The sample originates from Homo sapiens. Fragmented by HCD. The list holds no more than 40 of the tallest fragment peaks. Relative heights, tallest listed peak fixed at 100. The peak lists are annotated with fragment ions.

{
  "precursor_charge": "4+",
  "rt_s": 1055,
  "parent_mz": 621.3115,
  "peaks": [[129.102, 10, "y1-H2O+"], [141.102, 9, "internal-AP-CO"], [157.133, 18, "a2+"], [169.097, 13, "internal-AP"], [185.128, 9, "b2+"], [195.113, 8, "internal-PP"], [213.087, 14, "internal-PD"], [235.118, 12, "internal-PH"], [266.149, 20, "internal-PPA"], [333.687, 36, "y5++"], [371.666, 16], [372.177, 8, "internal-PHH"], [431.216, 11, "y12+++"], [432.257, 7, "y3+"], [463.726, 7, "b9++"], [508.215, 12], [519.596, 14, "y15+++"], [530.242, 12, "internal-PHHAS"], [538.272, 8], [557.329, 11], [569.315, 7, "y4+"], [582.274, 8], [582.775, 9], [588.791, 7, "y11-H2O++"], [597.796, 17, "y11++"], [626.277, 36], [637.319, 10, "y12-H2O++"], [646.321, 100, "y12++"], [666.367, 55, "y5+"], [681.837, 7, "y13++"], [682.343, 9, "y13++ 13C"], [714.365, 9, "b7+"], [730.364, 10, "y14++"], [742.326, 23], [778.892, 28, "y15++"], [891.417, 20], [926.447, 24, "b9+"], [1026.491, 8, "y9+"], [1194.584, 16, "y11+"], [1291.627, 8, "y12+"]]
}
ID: LAPHHASPDPPAPPASASDPHREK
Confidence in the match: very likely, 90%
Competing matches: n/a
Theoretical neutral mass: 2481.2149 Da; Precursor error: +0.8 ppm; Share of listed intensity explained: 79%; Backbone bonds with an ion: 11 of 23; Neutral mass: 2481.217 Da; Residues the ladder does not order: L1-A2, P3-S7, P8-D9, P14-A15, S16-D19, R22-K24